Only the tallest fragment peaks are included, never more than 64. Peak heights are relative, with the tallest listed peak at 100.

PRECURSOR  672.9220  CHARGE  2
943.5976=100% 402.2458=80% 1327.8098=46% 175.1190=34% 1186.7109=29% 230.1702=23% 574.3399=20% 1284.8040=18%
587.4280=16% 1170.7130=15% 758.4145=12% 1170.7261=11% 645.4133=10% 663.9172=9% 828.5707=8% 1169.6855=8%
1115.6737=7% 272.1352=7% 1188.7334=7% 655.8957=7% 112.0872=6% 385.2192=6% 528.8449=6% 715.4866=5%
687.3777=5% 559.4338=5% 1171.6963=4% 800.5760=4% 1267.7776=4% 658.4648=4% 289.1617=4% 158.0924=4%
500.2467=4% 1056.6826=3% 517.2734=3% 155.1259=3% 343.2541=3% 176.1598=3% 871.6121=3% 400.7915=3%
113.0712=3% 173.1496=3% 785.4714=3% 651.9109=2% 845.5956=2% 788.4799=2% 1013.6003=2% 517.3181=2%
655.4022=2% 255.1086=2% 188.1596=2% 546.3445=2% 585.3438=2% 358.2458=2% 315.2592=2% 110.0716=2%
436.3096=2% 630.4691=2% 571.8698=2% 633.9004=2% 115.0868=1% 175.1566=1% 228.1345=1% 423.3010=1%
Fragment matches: 175.1190 = y1; 289.1617 = y2; 402.2458 = y3; 517.2734 = y4; 687.3777 = y6; 758.4145 = y7; 587.4280 = b1; 658.4648 = b2; 715.4866 = b3; 828.5707 = b4; 943.5976 = b5; 1056.6826 = b6; 528.8449 = b6^2; 1170.7261 = b7; 158.0924 = y1-NH3; 272.1352 = y2-NH3; 385.2192 = y3-NH3; 500.2467 = y4-NH3; 559.4338 = a1; 630.4691 = a2; 800.5760 = a4; 663.9172 = prec-H2O^2; 228.1345 = internal-IN; 112.0872 = imm. R-NH3; 230.1702 = whole tag
First choice: [TMT6plex]-K[TMT6plex]AGIDINR
Confidence: almost certain
Modifications: a TMT 6/10/11-plex tag on the N-terminus and a TMT 6/10/11-plex tag on K1 | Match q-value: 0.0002 | Protein match: Large ribosomal subunit protein bL20 (rplT, P66107) | Precursor neutral mass: 1343.829 Da

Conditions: The sample was prepared from Staphylococcus aureus. Sample conditions: tmt mix: ticagrelor doses and temperatures (2D thermal proteome profiling). Protease used: trypsin. Measurements were performed with Q Exactive as the instrument.